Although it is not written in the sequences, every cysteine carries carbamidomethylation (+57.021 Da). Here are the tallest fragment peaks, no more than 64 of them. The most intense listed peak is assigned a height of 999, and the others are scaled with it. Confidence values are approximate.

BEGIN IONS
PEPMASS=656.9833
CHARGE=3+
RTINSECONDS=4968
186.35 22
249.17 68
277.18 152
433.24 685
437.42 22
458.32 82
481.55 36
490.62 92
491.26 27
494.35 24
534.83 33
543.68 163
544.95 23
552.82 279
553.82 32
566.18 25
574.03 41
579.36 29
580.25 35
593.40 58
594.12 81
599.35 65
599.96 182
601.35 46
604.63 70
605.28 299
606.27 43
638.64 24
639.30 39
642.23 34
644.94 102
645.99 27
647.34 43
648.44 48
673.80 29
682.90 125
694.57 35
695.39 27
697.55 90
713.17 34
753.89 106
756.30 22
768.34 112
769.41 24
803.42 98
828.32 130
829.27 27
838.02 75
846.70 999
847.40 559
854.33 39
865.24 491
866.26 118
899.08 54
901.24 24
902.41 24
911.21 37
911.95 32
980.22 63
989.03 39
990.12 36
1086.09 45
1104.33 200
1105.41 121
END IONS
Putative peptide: FESVIHEFDPYFNYR(+6.02) (confidence 99%)
Formula: C88[13C]6H123N21O26; Intensity explained: 64%; Organism: Mus musculus; Observed mass: 1967.928 Da
Fragment annotation: 249.17 is a2, 277.18 is b2, 433.24 is y6++, 458.32 is y3, 490.62 is y7++, 543.68 is b9-H2O++, 552.82 is b9++, 601.35 is b10++, 605.28 is y4, 606.27 is y4 13C, 682.90 is b11++, 697.55 is y10++, 753.89 is y11++, 756.30 is b12++, 768.34 is y5, 769.41 is y5 13C, 803.42 is y12++, 846.70 is y13++, 865.24 is y6, 866.26 is y6 13C, 1104.33 is b9, 1105.41 is b9 13C

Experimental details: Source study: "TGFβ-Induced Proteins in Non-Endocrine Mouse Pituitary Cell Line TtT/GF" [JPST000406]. This one is from Mus musculus. Experimental condition: strain: TtT/GF; material: cultured cells; silac mix: vehicle (light) and SB431542 TGFβ receptor I inhibitor (heavy); fraction: fraction 4. Proteolysis was carried out with trypsin. Measurements were performed with LTQ Orbitrap as the instrument. Fragment tolerance: 0.5 m/z.